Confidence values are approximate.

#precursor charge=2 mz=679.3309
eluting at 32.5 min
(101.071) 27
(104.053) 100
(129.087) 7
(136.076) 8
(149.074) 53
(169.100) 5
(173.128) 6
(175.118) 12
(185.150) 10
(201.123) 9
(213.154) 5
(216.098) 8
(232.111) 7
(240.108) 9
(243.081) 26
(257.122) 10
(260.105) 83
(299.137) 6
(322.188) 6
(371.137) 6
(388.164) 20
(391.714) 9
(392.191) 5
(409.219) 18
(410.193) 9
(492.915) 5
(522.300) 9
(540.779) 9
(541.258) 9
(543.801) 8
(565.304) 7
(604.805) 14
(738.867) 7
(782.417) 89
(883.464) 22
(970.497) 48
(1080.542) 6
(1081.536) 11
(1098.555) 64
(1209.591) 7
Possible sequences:
1. MQQSTPYLSFR (prob. 0.99)
Modifications: none; Chemical formula: C60H92N16O18S; Error: -1.7 ppm; Share of listed intensity explained: 82%; Protein: Arabinose import ATP-binding protein AraG (araG, P0AAF5); Species: Escherichia coli; Residues the ladder does not order: M1-Q2, P6-Y7
Fragment ions: 101.071 [imm. Q], 104.053 [imm. M], 136.076 [imm. Y], 173.128 [int. LS-CO], 175.118 [y1+], 201.123 [int. LS], 216.098 [int. QS], 232.111 [a2+], 243.081 [b2-NH3+], 257.122 [int. QQ], 260.105 [b2+], 322.188 [y2+], 371.137 [b3-NH3+], 388.164 [b3+], 391.714 [y6++], 392.191 [y3-NH3+], 409.219 [y3+], 522.300 [y4+], 540.779 [y9-H2O++], 604.805 [y10-H2O++], 782.417 [y6+], 883.464 [y7+], 970.497 [y8+], 1080.542 [y9-H2O+], 1081.536 [y9-NH3+], 1098.555 [y9+], 1209.591 [y10-NH3+]

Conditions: The sample under study is from Escherichia coli. The study examines how protein aggregation, especially of energy-related proteins, drives ATP depletion and dormancy in Escherichia coli, and how aggregates mature from liquid-like condensates to solid aggregates during the transition from persister to viable-but-nonculturable state. Insoluble protein aggregates were isolated from cultures and analysed by proteomics; only one run is deposited. The sample: material: cells; extract: insoluble protein aggregates (detergent-washed pellet). Proteins were proteolysed with trypsin. Measurements were performed with Q Exactive HF as the instrument.